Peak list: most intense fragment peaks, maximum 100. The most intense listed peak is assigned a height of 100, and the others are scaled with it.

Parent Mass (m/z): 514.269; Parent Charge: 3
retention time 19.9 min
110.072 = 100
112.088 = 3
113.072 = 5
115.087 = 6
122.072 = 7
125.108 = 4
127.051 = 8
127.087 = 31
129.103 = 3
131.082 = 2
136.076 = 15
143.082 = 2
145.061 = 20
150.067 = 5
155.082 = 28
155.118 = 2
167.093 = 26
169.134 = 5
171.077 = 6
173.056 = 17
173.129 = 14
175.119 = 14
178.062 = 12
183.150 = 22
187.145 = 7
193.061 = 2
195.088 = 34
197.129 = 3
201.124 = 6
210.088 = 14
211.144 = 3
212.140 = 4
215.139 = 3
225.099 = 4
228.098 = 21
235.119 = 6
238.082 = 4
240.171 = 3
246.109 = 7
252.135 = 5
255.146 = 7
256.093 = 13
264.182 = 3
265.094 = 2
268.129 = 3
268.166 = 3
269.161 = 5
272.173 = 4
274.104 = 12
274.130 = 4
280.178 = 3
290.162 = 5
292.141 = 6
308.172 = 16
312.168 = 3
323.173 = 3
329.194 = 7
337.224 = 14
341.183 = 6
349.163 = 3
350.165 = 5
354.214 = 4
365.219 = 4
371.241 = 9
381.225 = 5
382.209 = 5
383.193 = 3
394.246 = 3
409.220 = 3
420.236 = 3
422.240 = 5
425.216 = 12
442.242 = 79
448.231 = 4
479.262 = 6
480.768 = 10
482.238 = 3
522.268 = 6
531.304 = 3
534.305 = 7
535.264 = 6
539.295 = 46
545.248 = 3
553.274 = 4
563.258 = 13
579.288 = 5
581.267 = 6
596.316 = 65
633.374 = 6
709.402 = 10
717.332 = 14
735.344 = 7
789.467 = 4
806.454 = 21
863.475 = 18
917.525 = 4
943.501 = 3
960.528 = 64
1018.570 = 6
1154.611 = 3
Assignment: unknown
Observed mass: 1539.785 Da

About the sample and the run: The analysed material came from Equus caballus. Digested with trypsin. Measured on Q Exactive.